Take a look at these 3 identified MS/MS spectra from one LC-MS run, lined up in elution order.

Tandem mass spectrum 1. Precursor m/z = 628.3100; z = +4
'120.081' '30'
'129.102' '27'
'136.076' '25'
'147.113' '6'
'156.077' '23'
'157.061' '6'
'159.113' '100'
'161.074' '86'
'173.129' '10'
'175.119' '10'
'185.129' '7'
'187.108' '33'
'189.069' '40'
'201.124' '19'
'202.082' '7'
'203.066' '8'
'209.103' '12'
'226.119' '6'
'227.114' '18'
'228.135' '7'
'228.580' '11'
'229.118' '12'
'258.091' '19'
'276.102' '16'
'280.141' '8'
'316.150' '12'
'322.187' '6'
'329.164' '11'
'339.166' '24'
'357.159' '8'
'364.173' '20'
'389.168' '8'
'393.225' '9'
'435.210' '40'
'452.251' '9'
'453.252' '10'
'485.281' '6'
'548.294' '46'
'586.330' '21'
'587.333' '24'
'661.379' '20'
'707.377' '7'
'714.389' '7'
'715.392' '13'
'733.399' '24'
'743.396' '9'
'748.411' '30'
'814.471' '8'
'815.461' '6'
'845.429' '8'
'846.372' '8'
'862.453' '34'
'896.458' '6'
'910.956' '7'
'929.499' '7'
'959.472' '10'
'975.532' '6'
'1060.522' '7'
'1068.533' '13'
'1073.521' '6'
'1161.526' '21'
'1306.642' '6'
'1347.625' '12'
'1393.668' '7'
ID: GMSVSDLADKLSTDDLNSLIAHAH
Probability: 99%
Other possibilities: none
Modifications: none; Intensity explained: 65%; Backbone bonds with an ion: 15 of 23; Protein match: MICOS complex subunit MIC60 (IMMT, Q16891); Peptide ends: one end was not made by the enzyme
Matched peaks:
159.11: internal-SV-CO
161.07: a2
548.29: y5
189.07: b2
435.21: y4
862.45: y8
187.11: internal-SV
748.41: y7
156.08: y1
661.38: y6
364.17: y3
201.12: internal-LS
258.09: b3-H2O
227.11: y2
276.10: b3
1068.53: y20 2+
209.10: y2-H2O
229.12: internal-DL
316.15: internal-SDL
173.13: internal-LS-CO
393.23: internal-IAHA
389.17: internal-SVSD
357.16: b4-H2O
203.07: internal-SD
280.14: internal-AHA
845.43: y8-NH3
1393.67: y13
202.08: internal-NS
185.13: internal-LA
228.14: internal-LN
910.96: y17 2+
322.19: internal-IAH
1306.64: y12
975.53: y9

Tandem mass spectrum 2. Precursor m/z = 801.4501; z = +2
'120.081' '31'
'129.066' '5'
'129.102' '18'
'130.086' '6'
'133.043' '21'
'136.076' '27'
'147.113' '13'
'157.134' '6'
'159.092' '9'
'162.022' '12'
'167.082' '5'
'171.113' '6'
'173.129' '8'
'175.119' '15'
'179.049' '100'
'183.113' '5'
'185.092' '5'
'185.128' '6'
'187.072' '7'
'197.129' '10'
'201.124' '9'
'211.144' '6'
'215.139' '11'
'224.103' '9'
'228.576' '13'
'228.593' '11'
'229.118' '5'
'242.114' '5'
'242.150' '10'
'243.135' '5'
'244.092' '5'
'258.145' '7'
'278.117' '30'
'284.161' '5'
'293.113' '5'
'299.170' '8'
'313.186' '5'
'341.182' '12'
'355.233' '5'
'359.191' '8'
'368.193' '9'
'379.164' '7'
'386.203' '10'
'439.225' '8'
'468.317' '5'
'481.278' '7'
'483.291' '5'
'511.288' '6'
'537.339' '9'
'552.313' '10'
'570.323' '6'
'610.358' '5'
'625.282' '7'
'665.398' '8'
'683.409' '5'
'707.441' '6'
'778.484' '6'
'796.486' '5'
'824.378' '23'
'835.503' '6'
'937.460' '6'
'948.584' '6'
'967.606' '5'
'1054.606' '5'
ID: GALGSIALLGLVGTTVC[Carbamidomethyl]
Probability: 99%
Other possibilities: none
Modifications: carbamidomethylation on C17; Intensity explained: 42%; Backbone bonds with an ion: 10 of 16; Protein match: Glutathione S-transferase 3, mitochondrial (MGST3, O14880); Peptide ends: one end was not made by the enzyme
Matched peaks:
179.05: y1
278.12: y2
133.04: C(cam) immonium
242.15: b3
552.31: b7-H2O
386.20: b5
368.19: b5-H2O
665.40: b8-H2O
299.17: b4
359.19: internal-VGTT
379.16: y3
481.28: b6-H2O
258.15: internal-LGS
948.58: b11-H2O
570.32: b7
835.50: b10-H2O
778.48: b9-H2O
129.07: b2
796.49: b9
355.23: internal-ALLG
683.41: b8

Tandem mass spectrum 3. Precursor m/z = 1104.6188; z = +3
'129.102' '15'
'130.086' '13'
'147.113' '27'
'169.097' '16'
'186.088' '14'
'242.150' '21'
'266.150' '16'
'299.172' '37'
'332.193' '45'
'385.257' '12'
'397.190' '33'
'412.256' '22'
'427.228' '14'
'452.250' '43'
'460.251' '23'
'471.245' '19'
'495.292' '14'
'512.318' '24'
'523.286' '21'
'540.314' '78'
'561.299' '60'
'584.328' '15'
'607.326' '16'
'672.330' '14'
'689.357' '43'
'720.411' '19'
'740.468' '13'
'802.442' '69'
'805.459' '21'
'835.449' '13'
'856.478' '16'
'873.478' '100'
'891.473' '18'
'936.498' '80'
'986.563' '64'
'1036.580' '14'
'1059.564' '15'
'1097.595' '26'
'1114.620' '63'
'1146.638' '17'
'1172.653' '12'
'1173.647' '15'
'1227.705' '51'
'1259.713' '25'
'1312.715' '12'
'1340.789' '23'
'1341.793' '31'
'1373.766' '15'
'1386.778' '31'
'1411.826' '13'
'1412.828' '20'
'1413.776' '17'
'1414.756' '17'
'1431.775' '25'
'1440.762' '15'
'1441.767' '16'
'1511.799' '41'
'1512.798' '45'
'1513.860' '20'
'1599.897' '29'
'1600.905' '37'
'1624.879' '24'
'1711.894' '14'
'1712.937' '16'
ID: QGLLGAPPAMPLLN[Deamidated]GPALSTALLQLALQTQGQK
Probability: 98%
Other possibilities: none
Modifications: deamidation on N14; Intensity explained: 80%; Backbone bonds with an ion: 22 of 32; Protein match: Ribonucleoprotein PTB-binding 1 (RAVER1, Q8IY67)
Matched peaks:
873.48: y8
936.50: b10
540.31: b6
802.44: y7
986.56: y9
1114.62: y10
561.30: y5
1227.71: y11
1512.80: b16-NH3 isotope
332.19: y3
452.25: b5-NH3
689.36: y6
1511.80: b16-NH3
1600.91: y15 isotope
299.17: b3
397.19: internal-PPAM
1341.79: y12 isotope
1386.78: y27 2+
1599.90: y15
147.11: y1
1097.60: y10-NH3
1431.78: b15
1259.71: b13
512.32: a6
1340.79: y12
460.25: y4
412.26: b4
523.29: b6-NH3
805.46: b9
242.15: internal-LQ
1412.83: y13 isotope
1146.64: b12
1712.94: b18
607.33: internal-PPAMPL
266.15: internal-APP
169.10: internal-AP
129.10: y1-H2O
672.33: y6-NH3
186.09: b2
130.09: y1-NH3
1411.83: y13

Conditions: The sample comes from Homo sapiens. Conditions of this sample: material: stress granule immunoprecipitate; genotype: FUS P525L; treatment: anti-GFP pull-down (GFP-G3BP1); stress: sodium arsenite 0.5 mM. Proteins were subjected to digestion with trypsin. The instrument in this experiment was Orbitrap Exploris 480; ions were fragmented by HCD.